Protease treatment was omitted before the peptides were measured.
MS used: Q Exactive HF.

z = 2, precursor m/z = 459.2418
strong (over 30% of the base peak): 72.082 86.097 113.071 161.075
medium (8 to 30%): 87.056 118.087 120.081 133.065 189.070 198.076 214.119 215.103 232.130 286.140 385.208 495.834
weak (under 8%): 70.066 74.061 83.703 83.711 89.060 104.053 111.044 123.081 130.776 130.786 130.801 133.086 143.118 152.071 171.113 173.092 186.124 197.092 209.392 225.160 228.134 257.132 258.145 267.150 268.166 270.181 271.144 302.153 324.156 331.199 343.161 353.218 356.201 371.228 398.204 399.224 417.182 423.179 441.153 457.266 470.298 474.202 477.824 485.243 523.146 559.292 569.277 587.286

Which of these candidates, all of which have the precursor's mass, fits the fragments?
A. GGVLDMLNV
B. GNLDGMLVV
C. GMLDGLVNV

Option: C; peptide: GMLDGLVNV.

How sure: 99%
Ion assignments:
  118.087 y1
  232.130 y2
  331.199 y3
  189.070 b2
  302.153 b3
  417.182 b4
  474.202 b5
  587.286 b6
  214.119 y2-H2O
  215.103 y2-NH3
  569.277 b6-H2O
  161.075 a2
  559.292 a6
  143.118 int. GL-CO
  171.113 int. GL
  270.181 int. GLV
  286.140 int. LDG
  385.208 int. DGLV
  399.224 int. LDGL
  72.082 immonium V
  86.097 immonium L/I
  87.056 immonium N
  104.053 immonium M